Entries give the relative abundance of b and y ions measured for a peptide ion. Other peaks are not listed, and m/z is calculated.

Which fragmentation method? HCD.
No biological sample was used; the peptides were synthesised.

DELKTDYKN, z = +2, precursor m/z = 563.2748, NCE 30
993.489 [0.10][b8] 881.473 [0.27][y7] 865.394 [0.50][b7]
768.389 [0.35][y6] 702.330 [0.71][b6] 640.294 [0.39][y5]
587.304 [0.13][b5] 505.761 [0.08][y8 2+] 497.248 [0.15][b8 2+]
441.240 [0.29][y7 2+] 424.219 [0.39][y3] 358.161 [0.14][b3]
261.156 [0.25][y2] 245.077 [1.00][b2] 133.061 [0.53][y1]

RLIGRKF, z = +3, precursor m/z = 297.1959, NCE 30
733.472 [0.03][y6] 620.388 [0.07][y5] 507.304 [0.66][y4]
450.282 [0.03][y3] 440.298 [0.07][b4] 383.277 [0.04][b3]
362.751 [0.16][b6 2+] 310.698 [0.02][y5 2+] 298.703 [0.21][b5 2+]
294.181 [0.08][y2] 270.192 [1.00][b2] 254.156 [0.01][y4 2+]
166.086 [0.14][y1]

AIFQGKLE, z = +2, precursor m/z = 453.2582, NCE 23
758.456 [0.04][b7] 721.388 [0.71][y6] 645.372 [0.02][b6]
574.320 [0.25][y5] 460.255 [0.02][b4] 446.261 [0.41][y4]
417.740 [0.05][y7 2+] 389.239 [0.02][y3] 361.198 [1.00][y6 2+]
332.197 [0.07][b3] 287.663 [0.01][y5 2+] 261.145 [0.03][y2]
185.128 [0.44][b2] 148.060 [0.07][y1]

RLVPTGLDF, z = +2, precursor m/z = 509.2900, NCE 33
852.494 [1.00][b8] 737.467 [0.64][b7] 649.319 [0.04][y6]
624.383 [0.67][b6] 567.361 [0.17][b5] 466.314 [0.02][b4]
426.751 [0.01][b8 2+] 369.261 [0.10][b3] 312.695 [0.04][b6 2+]
281.113 [0.50][y2] 166.086 [0.85][y1]

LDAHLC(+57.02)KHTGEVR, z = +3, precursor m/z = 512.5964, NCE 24
838.424 [0.40][b7] 711.849 [0.72][y12 2+] 710.329 [0.16][b6]
698.358 [0.28][y6] 681.335 [0.08][b12 2+] 654.336 [0.96][y11 2+]
631.801 [0.96][b11 2+] 618.817 [0.76][y10 2+] 561.299 [1.00][y5]
550.298 [1.00][b5] 538.769 [0.36][b9 2+] 493.745 [0.44][y8 2+]
488.245 [0.48][b8 2+] 460.251 [0.44][y4] 419.716 [0.12][b7 2+]
413.730 [0.08][y7 2+] 349.683 [1.00][y6 2+] 300.155 [0.12][b3]
274.187 [0.80][y2] 229.118 [0.36][b2] 175.119 [0.08][y1]

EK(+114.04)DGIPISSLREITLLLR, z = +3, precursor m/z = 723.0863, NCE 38
898.536 [0.27][y16 2+] 857.545 [0.03][y7] 841.022 [0.24][y15 2+]
812.511 [0.04][y14 2+] 755.969 [1.00][y13 2+] 728.503 [0.02][y6]
707.443 [0.03][y12 2+] 650.901 [0.06][y11 2+] 615.419 [0.02][y5]
607.385 [0.01][y10 2+] 563.869 [0.01][y9 2+] 372.188 [0.03][b2]
288.203 [0.01][y2] 175.119 [0.10][y1]

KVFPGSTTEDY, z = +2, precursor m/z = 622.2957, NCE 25
1062.510 [0.64][b10] 1016.421 [0.11][y9] 947.483 [0.43][b9]
869.352 [1.00][y8] 818.441 [0.14][b8] 772.300 [0.02][y7]
717.393 [0.10][b7] 715.278 [0.01][y6] 628.246 [0.03][y5]
616.345 [0.08][b6] 531.759 [0.04][b10 2+] 529.313 [0.04][b5]
527.198 [0.03][y4] 472.292 [0.04][b4] 426.151 [0.03][y3]
375.239 [0.65][b3] 297.108 [0.46][y2] 228.171 [0.06][b2]
182.081 [0.50][y1]

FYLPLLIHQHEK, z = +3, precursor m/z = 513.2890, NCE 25
1114.637 [0.01][y9] 1017.584 [0.01][y8] 904.500 [0.03][y7]
791.416 [0.04][y6] 695.896 [0.16][y11 2+] 678.332 [0.06][y5]
614.364 [0.91][y10 2+] 557.822 [1.00][y9 2+] 541.273 [0.02][y4]
509.296 [0.04][y8 2+] 452.754 [0.03][y7 2+] 424.223 [0.04][b3]
413.214 [0.02][y3] 311.139 [0.39][b2] 276.155 [0.02][y2]
147.113 [0.01][y1]